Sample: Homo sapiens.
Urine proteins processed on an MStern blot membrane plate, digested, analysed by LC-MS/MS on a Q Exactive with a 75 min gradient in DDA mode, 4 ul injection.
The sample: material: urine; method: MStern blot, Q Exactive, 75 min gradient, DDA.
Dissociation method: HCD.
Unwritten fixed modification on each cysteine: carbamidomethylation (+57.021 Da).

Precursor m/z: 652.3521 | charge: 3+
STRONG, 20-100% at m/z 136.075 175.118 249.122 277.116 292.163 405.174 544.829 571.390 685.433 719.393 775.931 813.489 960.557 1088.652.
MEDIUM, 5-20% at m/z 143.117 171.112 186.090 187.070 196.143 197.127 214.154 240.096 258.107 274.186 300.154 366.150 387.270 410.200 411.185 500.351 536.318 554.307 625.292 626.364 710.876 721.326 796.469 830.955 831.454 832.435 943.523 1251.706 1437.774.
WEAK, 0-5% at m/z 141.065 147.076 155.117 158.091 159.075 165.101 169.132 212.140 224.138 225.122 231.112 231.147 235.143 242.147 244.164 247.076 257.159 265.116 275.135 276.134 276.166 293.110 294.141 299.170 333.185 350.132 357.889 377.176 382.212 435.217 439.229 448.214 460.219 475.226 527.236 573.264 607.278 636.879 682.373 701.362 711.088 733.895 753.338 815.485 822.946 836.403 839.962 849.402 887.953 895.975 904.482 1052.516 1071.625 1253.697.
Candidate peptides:
1) FEQLGEYKFQNALLVR [0.99]
Mods: none; Molecular formula: C91H139N23O25; Calculated monoisotopic mass: 1954.0312 Da; Backbone bonds with an ion: 14 of 15; From protein: Albumin (ALB, P02768); Stretches of unproven order: G5-E6
Ions assigned:
ion	m/z
imm(Y)	136.075
int LG-CO	143.117
y1-NH3	158.091
int GE-CO	159.075
int LG	171.112
y1	175.118
int GE	187.070
int QL-CO	214.154
int EQ-H2O	240.096
int QL	242.147
a2	249.122
y2-NH3	257.159
int EQ	258.107
int EY-CO	265.116
y2	274.186
int FQ	276.134
b2	277.116
int YK	292.163
int EY	293.110
int QLG	299.170
int LGE	300.154
int GEY	350.132
a3	377.176
y3	387.270
b3	405.174
int YKF	439.229
y4	500.351
y9-NH3²⁺	536.318
y9²⁺	544.829
y5	571.390
y10²⁺	626.364
y11-NH3²⁺	682.373
y6	685.433
y12-NH3²⁺	710.876
y12²⁺	719.393
y13²⁺	775.931
y7-NH3	796.469
y7	813.489
y14-H2O²⁺	830.955
y14-NH3²⁺	831.454
y14²⁺	839.962
y15-NH3²⁺	895.975
y15²⁺	904.482
y8-NH3	943.523
y8	960.557
y9-NH3	1071.625
y9	1088.652
y10	1251.706
y12	1437.774